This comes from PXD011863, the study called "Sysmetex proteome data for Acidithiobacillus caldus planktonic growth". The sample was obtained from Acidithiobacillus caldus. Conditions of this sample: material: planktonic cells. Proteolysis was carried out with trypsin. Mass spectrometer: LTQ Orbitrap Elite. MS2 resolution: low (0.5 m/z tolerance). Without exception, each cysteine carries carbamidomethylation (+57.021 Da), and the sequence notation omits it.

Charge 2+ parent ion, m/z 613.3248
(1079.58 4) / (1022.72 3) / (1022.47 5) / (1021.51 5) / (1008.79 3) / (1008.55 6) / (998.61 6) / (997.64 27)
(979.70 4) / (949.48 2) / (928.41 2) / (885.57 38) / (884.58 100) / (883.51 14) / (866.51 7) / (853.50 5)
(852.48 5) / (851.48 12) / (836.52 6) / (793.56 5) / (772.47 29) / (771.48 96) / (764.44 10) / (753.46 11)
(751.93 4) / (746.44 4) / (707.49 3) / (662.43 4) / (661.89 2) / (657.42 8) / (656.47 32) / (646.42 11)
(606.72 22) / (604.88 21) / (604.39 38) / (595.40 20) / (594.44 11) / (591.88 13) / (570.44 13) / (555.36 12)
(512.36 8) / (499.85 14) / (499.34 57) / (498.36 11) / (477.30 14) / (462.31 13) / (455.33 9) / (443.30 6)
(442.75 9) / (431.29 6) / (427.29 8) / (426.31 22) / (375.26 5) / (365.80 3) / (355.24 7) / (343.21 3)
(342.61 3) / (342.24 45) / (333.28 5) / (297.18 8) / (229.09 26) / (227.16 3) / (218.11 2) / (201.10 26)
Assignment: DLLLDTEAHAK (0.99)
Molecular formula: C53H88N14O19
Calculated monoisotopic mass: 1224.6350 Da
Error: +0.0 ppm
Explained intensity: 68%
Cleavages seen: 9 of 10
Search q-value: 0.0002
Observed mass: 1224.635 Da
Residues the ladder does not order: D1-L2
What each peak is: 218.11 y(2), 355.24 y(3), 426.31 y(4), 555.36 y(5), 656.47 y(6), 771.48 y(7), 884.58 y(8), 442.75 y(8) 2+, 997.64 y(9), 499.34 y(9) 2+, 229.09 b(2), 342.24 b(3), 455.33 b(4), 570.44 b(5), 1008.55 b(9), 1079.58 b(10), 753.46 y(7)-H2O, 866.51 y(8)-H2O, 979.70 y(9)-H2O, 853.50 b(8)-H2O, 201.10 a(2) or y(2)-NH3, 604.39 p-H2O 2+, 657.42 y(6) iso1, 772.47 y(7) iso1, 885.57 y(8) iso1, 998.61 y(9) iso1